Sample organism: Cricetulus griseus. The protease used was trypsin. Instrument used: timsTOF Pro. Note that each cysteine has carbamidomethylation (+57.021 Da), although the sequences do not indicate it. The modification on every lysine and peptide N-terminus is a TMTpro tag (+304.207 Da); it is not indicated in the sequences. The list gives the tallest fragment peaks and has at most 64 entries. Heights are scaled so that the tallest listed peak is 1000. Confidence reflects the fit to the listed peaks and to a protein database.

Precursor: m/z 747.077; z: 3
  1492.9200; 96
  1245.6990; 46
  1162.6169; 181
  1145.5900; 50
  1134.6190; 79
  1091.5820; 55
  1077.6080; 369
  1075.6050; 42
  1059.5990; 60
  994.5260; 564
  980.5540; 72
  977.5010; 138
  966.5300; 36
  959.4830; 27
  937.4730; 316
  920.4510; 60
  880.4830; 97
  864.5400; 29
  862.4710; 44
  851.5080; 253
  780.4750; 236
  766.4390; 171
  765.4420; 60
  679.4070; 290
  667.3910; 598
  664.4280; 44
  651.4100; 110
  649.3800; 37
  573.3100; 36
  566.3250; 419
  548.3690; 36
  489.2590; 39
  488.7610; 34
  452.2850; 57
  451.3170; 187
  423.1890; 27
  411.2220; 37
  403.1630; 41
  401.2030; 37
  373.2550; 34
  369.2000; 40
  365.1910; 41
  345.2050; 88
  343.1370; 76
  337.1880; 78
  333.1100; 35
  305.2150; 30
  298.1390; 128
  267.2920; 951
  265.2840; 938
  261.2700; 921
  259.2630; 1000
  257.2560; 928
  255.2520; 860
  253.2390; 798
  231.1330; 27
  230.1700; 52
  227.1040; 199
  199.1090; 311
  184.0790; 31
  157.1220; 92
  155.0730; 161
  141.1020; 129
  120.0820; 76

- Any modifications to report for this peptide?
  No.

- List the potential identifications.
  FNISNGGPAPEAITDK (high)

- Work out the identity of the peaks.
  immonium F at 120.08; internal-APE at 298.14; tag ion at 305.22; internal-AITD at 401.20; internal-PEAI at 411.22; y1 at 451.32; b1 at 452.29; b2 at 566.33; y3-H2O at 649.38; a3 at 651.41; y3 at 667.39; b3 at 679.41; b4 at 766.44; y4 at 780.48; y5 at 851.51; b5-H2O at 862.47; b5 at 880.48; a7 at 966.53; b7-NH3 at 977.50; y6 at 980.55; b7 at 994.53; y7-H2O at 1059.60; y7 at 1077.61; b8 at 1091.58; a9 at 1134.62; b9-NH3 at 1145.59; b9 at 1162.62; y9 at 1245.70

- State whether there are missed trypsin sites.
  No missed sites.